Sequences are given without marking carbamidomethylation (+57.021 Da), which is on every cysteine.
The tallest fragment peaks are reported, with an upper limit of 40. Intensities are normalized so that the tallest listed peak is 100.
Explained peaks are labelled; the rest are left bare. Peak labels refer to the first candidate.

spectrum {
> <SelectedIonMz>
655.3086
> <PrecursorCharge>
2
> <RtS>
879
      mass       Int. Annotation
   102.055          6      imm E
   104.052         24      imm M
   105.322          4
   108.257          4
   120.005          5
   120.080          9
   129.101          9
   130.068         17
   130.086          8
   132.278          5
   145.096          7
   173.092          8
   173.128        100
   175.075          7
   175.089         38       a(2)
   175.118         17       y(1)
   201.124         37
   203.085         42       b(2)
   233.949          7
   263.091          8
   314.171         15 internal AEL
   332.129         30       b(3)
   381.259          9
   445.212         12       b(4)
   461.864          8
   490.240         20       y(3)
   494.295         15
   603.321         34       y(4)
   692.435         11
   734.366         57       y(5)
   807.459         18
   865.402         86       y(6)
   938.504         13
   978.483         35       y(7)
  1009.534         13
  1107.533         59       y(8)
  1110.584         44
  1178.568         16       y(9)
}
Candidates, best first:
* MAELMMIWER: 99%
PTMs: none
Molecular formula: C57H92N14O15S3
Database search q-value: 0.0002
Measured neutral mass: 1308.603 Da

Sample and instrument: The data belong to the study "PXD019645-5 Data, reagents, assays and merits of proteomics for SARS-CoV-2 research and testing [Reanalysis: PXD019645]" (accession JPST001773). The proteins underwent trypsin digestion. Spectra were acquired on Orbitrap Fusion Lumos.